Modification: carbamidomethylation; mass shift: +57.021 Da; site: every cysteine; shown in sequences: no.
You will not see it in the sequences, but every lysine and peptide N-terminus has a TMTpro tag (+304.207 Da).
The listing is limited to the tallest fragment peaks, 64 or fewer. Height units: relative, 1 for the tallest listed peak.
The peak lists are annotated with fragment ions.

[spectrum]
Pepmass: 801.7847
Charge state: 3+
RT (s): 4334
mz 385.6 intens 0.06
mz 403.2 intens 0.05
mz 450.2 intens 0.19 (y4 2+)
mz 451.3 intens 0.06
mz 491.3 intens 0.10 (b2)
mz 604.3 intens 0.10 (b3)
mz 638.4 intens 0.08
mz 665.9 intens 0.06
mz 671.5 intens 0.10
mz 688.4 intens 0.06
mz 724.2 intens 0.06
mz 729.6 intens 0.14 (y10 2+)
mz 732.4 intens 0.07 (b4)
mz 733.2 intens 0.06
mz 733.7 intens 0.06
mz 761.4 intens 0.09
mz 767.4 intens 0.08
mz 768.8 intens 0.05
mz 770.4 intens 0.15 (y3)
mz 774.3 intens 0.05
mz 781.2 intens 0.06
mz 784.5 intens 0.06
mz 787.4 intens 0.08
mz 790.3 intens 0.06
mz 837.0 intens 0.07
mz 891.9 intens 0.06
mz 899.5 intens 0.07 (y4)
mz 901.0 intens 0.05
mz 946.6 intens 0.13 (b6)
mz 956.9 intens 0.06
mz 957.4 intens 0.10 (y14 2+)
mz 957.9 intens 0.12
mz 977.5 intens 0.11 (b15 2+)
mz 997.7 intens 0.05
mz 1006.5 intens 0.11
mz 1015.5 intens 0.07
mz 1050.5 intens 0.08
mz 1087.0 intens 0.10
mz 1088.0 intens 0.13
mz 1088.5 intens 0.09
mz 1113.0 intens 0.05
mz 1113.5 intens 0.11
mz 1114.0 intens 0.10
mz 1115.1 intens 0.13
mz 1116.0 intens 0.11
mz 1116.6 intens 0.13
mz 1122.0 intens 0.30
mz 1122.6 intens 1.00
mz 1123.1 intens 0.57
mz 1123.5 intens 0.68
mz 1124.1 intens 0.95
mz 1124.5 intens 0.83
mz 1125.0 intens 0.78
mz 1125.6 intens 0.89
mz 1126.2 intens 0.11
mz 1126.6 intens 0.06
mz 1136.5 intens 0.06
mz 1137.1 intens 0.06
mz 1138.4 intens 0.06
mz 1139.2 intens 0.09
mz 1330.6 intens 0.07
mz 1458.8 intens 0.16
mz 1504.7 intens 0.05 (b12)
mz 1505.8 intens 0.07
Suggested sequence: GELQTIGATTLDEYRK, 90%
Calculated mass: 2402.3302 Da
Precursor mass error: +0.8 ppm
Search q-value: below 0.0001

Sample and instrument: The sample under study is from Streptomyces formicae. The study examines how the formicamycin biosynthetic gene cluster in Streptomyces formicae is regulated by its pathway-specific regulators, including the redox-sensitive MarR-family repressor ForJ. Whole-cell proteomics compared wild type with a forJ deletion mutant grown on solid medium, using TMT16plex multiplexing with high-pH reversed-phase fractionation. Recorded for this sample: material: whole-cell biomass; medium: SFM agar; time: 5 days growth. Digestion was done with trypsin. Acquired on Orbitrap Eclipse with CID. Fragments were measured at unit resolution, so match them within 0.5 m/z.